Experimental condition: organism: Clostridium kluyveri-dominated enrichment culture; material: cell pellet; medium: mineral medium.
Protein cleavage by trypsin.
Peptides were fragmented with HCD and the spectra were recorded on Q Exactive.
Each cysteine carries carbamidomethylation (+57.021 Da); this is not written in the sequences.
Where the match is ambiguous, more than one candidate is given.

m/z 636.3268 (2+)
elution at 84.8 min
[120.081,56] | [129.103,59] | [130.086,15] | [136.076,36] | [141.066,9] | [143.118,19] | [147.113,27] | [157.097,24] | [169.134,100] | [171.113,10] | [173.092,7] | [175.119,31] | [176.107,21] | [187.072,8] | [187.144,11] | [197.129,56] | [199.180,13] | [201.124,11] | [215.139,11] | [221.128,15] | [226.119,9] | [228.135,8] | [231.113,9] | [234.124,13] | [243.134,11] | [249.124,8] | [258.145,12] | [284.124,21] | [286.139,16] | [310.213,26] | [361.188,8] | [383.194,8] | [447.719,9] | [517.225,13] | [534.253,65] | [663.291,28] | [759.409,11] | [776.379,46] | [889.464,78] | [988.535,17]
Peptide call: ADPVLLEPMMR
Posterior probability: 0.99
Molecular formula: C55H94N14O16S2; Intensity explained: 36%; Bond coverage: 7 of 10; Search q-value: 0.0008
Assignments: y(1) +R 175.119, y(4) +PMM 534.253, y(5) +E 663.291, y(6) +L 776.379, y(7) +L 889.464, y(8) +V 988.535, b(2) +AD 187.072, b(3) +P 284.124, b(4) +V 383.194, y(4)-NH3 517.225, internal PVL 310.213